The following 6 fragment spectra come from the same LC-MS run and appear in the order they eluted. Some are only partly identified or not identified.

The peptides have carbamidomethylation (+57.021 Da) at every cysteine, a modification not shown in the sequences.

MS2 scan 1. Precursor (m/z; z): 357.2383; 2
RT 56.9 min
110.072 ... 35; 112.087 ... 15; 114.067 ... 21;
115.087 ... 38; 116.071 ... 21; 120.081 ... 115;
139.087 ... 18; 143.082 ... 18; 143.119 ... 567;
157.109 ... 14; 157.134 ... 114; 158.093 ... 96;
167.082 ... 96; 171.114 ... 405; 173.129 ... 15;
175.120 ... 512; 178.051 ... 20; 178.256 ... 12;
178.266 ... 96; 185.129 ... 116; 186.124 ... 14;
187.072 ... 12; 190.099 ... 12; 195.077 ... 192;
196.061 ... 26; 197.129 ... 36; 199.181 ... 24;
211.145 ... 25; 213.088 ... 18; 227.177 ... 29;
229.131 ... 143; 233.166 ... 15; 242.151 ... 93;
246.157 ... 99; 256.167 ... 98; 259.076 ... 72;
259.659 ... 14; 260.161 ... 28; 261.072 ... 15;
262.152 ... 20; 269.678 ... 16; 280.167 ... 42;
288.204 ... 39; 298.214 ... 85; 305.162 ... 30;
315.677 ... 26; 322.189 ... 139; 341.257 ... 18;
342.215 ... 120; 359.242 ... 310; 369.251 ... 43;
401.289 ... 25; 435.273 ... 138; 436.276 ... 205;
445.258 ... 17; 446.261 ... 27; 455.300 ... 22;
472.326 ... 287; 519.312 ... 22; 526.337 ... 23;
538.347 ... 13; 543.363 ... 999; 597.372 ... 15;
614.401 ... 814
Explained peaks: imm R-NH3 = 112.087, internal-AA-CO = 115.087, internal-AA = 143.082, a2+ = 143.119, y1-H2O+ = 157.109, internal-AL-CO = 157.134, y1-NH3+ = 158.093, b2+ = 171.114, y1+ = 175.120, internal-AL = 185.129, internal-LL-CO = 199.181, internal-LL = 227.177, y2-NH3+ = 229.131, b3+ = 242.151, y2+ = 246.157, internal-AAL = 256.167, internal-ALL = 298.214, y3-NH3+ = 342.215, y3+ = 359.242, internal-AALL = 369.251, y4-NH3+ = 455.300, y4+ = 472.326, y5-NH3+ = 526.337, y5+ = 543.363, y6-NH3+ = 597.372, y6+ = 614.401
ID: VAALLAR
Probability: 95%
Mods: none
Molecular formula: C32H60N10O8
Mass error: +3.5 ppm

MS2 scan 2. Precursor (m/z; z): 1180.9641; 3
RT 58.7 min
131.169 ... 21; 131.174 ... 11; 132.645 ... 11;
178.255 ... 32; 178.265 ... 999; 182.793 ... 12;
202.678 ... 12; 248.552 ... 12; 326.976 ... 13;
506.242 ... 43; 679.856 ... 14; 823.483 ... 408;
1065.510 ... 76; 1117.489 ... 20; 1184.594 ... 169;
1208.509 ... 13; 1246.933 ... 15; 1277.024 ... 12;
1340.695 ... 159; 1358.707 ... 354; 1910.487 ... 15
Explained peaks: no assignments
ID: no reliable match

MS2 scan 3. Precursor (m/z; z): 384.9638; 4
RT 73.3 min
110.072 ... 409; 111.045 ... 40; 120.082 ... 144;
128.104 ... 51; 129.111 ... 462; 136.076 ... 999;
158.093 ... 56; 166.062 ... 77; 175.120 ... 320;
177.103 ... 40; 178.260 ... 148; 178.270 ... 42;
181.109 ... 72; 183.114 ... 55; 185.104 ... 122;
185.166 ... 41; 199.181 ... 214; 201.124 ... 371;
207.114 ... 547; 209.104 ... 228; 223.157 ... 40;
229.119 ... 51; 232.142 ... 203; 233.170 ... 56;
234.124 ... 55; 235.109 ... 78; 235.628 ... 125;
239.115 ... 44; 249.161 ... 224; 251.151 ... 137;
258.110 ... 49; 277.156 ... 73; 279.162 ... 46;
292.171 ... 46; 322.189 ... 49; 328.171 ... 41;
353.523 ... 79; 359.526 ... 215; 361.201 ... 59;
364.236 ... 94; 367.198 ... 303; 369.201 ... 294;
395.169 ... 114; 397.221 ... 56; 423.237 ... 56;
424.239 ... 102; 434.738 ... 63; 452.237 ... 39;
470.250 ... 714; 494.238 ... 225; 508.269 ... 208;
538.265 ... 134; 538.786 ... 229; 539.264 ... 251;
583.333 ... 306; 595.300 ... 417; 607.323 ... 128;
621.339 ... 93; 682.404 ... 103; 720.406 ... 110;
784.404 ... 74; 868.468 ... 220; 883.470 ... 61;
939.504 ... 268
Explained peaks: imm H = 110.072, imm Y = 136.076, y1-NH3+ = 158.093, y1+ = 175.120, internal-HA-CO = 181.109, y3++ = 185.104, internal-EV-CO = 201.124, a2+ = 207.114, internal-HA = 209.104, internal-IH-CO = 223.157, internal-EV = 229.119, y2+ = 232.142, b2+ = 235.109, y4++ = 235.628, internal-TH = 239.115, internal-YI-CO = 249.161, internal-IH = 251.151, internal-AGE = 258.110, internal-YI = 277.156, y5++ = 292.171, internal-IHA = 322.189, y10+++ = 359.526, internal-IIH = 364.236, y3+ = 369.201, internal-HAGE = 395.169, y11+++ = 397.221, y8++ = 434.738, y4-H2O+ = 452.237, y4+ = 470.250, y10++ = 538.786, y5+ = 583.333, y6+ = 682.404, y8+ = 868.468, y9+ = 939.504
ID: AYIIHAGEVLTHGR
Probability: 99%
Mods: none
Molecular formula: C69H109N21O19
Mass error: +3.4 ppm

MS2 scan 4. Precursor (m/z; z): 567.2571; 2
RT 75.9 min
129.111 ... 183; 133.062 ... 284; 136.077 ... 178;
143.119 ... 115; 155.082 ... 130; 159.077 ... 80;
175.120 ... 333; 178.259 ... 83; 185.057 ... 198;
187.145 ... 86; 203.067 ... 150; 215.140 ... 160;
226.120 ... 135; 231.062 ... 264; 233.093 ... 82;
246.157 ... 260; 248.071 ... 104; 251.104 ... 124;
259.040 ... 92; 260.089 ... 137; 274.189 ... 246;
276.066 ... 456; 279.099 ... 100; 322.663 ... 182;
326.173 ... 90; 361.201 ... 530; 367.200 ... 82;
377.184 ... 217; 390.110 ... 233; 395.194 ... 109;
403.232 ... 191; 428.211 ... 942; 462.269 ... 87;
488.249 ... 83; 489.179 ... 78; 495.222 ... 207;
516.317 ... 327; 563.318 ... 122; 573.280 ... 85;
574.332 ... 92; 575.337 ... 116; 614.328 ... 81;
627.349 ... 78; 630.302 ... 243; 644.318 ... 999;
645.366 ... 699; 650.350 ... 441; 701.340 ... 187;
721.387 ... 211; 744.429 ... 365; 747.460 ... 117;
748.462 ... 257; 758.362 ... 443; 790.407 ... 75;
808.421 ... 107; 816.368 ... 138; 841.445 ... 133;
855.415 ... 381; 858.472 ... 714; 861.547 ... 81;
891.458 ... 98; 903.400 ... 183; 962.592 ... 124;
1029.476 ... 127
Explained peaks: imm Y = 136.077, y1+ = 175.120, internal-PGA = 226.120, a2+ = 251.104, b2+ = 279.099, y2+ = 361.201, y8++ = 428.211, internal-PGAGPD = 495.222, y4+ = 573.280, y5+ = 630.302, y6+ = 701.340, y7+ = 758.362, y8+ = 855.415
ID: YDPGAGPDWR
Probability: 99%
Mods: none
Molecular formula: C51H68N14O16
Mass error: +5.2 ppm
Likely interfering peptide: DCNVEIEVR (2+, m/z 567.27): y2+ = 274.189, b2+ = 276.066, b3+ = 390.110, y3+ = 403.232, b4+ = 489.179, y4+ = 516.317, y6+ = 744.429, y7+ = 858.472

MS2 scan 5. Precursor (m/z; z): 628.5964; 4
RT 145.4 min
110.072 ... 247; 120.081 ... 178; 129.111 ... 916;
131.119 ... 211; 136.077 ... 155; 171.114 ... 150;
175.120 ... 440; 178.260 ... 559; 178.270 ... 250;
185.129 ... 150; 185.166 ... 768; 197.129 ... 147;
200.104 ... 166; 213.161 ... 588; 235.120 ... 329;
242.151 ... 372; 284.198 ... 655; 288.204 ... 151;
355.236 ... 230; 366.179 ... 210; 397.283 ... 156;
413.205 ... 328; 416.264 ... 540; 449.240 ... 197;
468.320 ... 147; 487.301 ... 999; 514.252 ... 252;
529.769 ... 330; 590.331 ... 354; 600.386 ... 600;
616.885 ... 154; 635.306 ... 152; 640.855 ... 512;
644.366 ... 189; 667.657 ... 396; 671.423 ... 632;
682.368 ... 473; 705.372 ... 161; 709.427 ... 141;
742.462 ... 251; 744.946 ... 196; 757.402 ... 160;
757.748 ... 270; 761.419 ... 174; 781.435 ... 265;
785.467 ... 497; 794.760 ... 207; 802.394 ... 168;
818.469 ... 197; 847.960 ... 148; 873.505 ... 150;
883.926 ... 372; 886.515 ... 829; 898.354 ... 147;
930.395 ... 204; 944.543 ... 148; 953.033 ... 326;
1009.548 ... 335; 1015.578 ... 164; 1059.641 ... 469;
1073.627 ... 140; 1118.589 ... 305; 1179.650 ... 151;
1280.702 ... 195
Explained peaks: imm H = 110.072, y1+ = 175.120, b2+ = 242.151, y2+ = 288.204, internal-VEH = 366.179, y3+ = 416.264, y10++ = 590.331, y11++ = 640.855, y5+ = 682.368, y6+ = 781.435, y15++ = 847.960, y17++ = 953.033, y8+ = 1009.548, b10+ = 1118.589, y10+ = 1179.650, y11+ = 1280.702
ID: LQVEHPITEAITGIDLVHEQIR
Probability: 99%
Mods: none
Molecular formula: C111H183N31O35
Mass error: +2.9 ppm

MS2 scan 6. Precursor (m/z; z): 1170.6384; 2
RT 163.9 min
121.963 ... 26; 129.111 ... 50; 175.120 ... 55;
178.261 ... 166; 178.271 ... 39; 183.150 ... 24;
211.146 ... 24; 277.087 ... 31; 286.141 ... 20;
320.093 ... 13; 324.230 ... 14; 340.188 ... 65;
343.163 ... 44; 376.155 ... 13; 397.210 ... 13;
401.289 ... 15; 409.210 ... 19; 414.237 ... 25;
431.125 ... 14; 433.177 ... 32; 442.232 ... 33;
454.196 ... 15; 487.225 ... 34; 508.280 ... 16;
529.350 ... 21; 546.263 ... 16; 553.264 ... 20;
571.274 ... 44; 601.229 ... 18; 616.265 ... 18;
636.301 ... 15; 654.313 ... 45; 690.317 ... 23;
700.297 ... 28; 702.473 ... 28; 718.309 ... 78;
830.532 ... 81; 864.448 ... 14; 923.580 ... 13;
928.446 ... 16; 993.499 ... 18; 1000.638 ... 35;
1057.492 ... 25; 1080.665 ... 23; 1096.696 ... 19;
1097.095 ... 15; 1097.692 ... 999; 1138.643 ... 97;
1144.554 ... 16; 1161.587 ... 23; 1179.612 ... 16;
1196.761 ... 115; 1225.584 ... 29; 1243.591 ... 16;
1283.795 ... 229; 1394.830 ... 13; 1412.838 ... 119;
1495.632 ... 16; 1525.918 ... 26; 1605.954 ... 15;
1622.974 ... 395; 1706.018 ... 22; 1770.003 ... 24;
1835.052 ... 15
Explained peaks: no assignments
ID: unknown

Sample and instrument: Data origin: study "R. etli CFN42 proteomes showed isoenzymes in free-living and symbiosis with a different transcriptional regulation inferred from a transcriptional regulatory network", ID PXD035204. The material is from Rhizobium etli CFN 42. The sample: strain: CFN42; material: bacteroids from root nodules; setting: symbiosis with Phaseolus vulgaris; time: 18 days post-inoculation. Digestion was done with trypsin. Instrument and fragmentation method: LTQ, HCD.